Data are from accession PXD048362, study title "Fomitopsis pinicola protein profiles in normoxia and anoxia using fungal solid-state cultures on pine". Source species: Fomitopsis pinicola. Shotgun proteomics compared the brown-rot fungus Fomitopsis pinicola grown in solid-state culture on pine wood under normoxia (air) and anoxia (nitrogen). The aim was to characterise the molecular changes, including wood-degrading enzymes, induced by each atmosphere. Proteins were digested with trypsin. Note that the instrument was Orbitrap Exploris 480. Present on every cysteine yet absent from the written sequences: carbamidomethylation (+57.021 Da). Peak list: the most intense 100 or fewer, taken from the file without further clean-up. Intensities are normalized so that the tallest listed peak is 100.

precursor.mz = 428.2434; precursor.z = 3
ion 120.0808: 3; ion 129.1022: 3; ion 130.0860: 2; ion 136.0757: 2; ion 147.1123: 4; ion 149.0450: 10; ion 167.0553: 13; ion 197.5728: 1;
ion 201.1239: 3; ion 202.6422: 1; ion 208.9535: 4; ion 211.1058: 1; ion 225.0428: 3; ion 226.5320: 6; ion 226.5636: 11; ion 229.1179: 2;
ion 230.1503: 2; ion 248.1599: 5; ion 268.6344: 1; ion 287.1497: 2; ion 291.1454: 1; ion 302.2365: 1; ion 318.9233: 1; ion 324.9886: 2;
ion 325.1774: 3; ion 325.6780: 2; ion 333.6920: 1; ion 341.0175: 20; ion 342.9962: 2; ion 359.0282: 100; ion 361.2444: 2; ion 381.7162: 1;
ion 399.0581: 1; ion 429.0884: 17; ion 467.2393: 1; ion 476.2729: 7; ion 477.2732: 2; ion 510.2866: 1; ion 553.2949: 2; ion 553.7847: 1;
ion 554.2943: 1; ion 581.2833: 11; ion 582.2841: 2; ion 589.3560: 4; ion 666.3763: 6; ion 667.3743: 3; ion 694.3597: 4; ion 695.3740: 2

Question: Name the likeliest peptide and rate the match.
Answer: FRYNILDLTK, confident

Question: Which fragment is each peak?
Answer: imm F = 120.08 | y1-H2O+ = 129.10 | y1-NH3+ = 130.09 | imm Y = 136.08 | y1+ = 147.11 | y2-H2O+ = 230.15 | y2+ = 248.16 | b2-NH3+ = 287.15 | b4++ = 291.15 | y3+ = 361.24 | b3+ = 467.24 | y4+ = 476.27 | y4+ iso1 = 477.27 | b4+ = 581.28 | b4+ iso1 = 582.28 | y5+ = 589.36 | a5+ = 666.38 | a5+ iso1 = 667.37 | b5+ = 694.36